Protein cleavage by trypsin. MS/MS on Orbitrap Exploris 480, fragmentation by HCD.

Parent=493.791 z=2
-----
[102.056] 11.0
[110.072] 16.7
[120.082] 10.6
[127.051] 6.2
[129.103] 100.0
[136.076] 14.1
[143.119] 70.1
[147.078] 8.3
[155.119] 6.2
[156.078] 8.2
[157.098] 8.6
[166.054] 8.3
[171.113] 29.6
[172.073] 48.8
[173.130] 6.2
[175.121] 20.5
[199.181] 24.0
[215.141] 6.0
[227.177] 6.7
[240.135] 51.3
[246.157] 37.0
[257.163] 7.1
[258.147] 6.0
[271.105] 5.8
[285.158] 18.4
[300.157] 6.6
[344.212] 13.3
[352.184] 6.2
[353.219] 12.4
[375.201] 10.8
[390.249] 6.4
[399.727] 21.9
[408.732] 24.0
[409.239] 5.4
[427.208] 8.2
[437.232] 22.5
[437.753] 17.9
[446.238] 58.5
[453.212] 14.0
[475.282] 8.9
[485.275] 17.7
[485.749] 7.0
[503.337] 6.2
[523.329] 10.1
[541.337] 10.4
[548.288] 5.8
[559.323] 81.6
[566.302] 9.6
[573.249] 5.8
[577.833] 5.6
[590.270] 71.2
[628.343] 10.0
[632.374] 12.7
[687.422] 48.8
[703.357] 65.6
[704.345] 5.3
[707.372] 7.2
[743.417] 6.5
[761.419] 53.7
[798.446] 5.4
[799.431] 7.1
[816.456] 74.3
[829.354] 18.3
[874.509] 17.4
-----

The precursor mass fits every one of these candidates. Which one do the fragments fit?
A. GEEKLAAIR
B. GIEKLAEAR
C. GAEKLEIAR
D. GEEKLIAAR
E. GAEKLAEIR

Option B, GIEKLAEAR. b and y ions matched to peaks: 1 for A, 12 for B, 2 for C, 2 for D and 1 for E.

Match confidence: probable, 90%
Labelled peaks: [(102.056, "immonium E"), (143.119, "a_2"), (171.113, "b_2"), (175.121, "y_1"), (240.135, "int(EK-H2O)"), (246.157, "y_2"), (258.147, "int(EK)"), (300.157, "b_3"), (344.212, "y_6++"), (375.201, "y_3"), (399.727, "y_7-H2O++"), (408.732, "y_7++"), (446.238, "y_4"), (485.275, "precursor-NH3++"), (523.329, "b_5-H2O"), (541.337, "b_5"), (559.323, "y_5"), (687.422, "y_6"), (798.446, "y_7-H2O"), (799.431, "y_7-NH3"), (816.456, "y_7")]